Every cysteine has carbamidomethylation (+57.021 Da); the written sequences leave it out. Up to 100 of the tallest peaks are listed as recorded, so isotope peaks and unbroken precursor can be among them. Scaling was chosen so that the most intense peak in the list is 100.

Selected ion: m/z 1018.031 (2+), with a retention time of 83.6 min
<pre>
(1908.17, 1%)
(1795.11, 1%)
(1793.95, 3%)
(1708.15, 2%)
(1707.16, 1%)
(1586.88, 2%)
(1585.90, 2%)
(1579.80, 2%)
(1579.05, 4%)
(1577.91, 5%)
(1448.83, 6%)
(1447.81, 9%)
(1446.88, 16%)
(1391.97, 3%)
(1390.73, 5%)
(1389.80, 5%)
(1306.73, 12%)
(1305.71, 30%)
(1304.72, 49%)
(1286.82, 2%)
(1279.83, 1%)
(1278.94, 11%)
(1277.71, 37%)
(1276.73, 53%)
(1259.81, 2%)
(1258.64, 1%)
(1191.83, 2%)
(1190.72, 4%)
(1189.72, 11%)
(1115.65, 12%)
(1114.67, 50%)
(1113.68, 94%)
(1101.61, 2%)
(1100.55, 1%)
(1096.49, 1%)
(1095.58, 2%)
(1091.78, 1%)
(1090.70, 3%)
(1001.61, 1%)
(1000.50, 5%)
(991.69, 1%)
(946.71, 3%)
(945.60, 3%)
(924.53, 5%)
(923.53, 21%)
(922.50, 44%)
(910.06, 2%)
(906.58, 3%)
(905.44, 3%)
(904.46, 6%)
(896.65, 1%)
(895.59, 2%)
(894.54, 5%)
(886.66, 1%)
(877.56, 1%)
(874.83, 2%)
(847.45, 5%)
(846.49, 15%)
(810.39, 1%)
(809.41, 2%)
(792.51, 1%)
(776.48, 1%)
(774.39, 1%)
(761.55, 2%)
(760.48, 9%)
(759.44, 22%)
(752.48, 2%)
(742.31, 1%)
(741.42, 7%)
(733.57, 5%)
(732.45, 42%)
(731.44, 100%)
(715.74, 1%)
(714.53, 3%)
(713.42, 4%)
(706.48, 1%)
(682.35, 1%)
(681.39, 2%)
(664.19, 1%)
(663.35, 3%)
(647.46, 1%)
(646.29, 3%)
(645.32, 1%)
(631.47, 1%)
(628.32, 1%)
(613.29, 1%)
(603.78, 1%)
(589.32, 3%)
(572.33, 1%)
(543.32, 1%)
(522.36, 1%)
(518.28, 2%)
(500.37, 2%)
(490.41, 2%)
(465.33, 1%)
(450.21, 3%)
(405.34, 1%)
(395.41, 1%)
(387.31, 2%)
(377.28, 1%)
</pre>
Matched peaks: [(731.44, "y7"), (1113.68, "y11"), (1276.73, "y12"), (1114.67, "y11 13C"), (1304.72, "b12"), (922.50, "b8"), (732.45, "y7 13C"), (1277.71, "y12 13C"), (1305.71, "b12 13C"), (759.44, "b7"), (923.53, "b8 13C"), (1446.88, "y14"), (846.49, "y8"), (1189.72, "b11"), (1447.81, "y14 13C"), (760.48, "b7 13C"), (741.42, "b7-H2O"), (904.46, "b8-H2O"), (1389.80, "y13"), (894.54, "a8"), (1577.91, "y15"), (1390.73, "y13 13C"), (847.45, "y8 13C"), (1190.72, "b11 13C"), (1579.05, "y15 13C"), (713.42, "y7-H2O"), (945.60, "y9"), (646.29, "b6"), (1090.70, "b10"), (450.21, "y4"), (1793.95, "y17"), (589.32, "b5"), (1259.81, "y12-NH3"), (1586.88, "b15 13C"), (1585.90, "b15"), (647.46, "b6 13C"), (742.31, "b7-H2O 13C"), (1795.11, "y17 13C"), (1091.78, "b10 13C")]
Peptide call: KLSEMGIYPAVDPLASTSR
Certainty: high
Matched intensity: 83% | Bond coverage: 10 of 18 | From protein: ATP synthase subunit beta (atpD, A0A7V9Z5L1) | Residues: 334-352 | Taxon: Thermaerobacillus caldiproteolyticus | Neutral mass: 2034.047 Da | Order taken from the database: K1-L2, S3-E4, P9-A10, P13-A15, S16-R19

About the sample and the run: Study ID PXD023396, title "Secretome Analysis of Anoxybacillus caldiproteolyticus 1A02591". The sample derives from Thermaerobacillus caldiproteolyticus. Conditions of this sample: strain: 1A02591; material: culture supernatant (secretome); medium: casein medium (0.3% casein, 0.2% yeast extract, artificial seawater, pH 7.5); time: 12 h growth at 55°C; extract: TCA/acetone precipitated proteins, trypsin digest; genome: JAEILW000000000. Digestion protease: trypsin. Acquisition details: instrument LTQ Orbitrap Elite, fragmentation CID. Fragment masses are of low resolution, good to about 0.5 m/z.